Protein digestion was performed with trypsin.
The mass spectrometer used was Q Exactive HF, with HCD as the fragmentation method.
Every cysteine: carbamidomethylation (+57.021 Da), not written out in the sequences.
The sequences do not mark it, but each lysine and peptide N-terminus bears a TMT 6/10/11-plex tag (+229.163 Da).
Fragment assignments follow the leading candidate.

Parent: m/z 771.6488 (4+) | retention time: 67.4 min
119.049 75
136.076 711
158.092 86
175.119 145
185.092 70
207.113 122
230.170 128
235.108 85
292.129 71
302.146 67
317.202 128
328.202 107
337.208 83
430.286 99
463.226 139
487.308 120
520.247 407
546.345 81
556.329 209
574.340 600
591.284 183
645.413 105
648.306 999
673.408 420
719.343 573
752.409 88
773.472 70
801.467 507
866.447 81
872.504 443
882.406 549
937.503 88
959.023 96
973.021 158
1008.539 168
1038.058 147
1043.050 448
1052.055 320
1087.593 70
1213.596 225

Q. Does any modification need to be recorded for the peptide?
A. No reportable modification.

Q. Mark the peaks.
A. 648.31 y8; 136.08 immonium Y; 574.34 b4; 719.34 y9; 882.41 y10; 801.47 b6; 1043.05 b20-H2O++; 872.50 b7; 673.41 b5; 520.25 y6; 1052.06 b20++; 556.33 b4-H2O; 591.28 y7; 1008.54 b19++; 973.02 b18++; 175.12 y1; 463.23 y5; 230.17 whole tag; 317.20 b1; 207.11 int(YA-CO); 487.31 b3; 645.41 a5; 430.29 b2; 752.41 b13++; 937.50 b17++; 158.09 y1-NH3; 235.11 int(YA); 546.35 a4; 292.13 int(YGA); 773.47 a6; 185.09 int(PS); 302.15 y3-NH3

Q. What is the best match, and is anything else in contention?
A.
1. SLGSVQAPSYGARPVSSAASVYAGAGGSGSR (0.99)

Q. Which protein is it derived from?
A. Keratin, type I cytoskeletal 18 (KRT18, P05783), residues 15 to 45.

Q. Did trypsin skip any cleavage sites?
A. Missed sites: 0.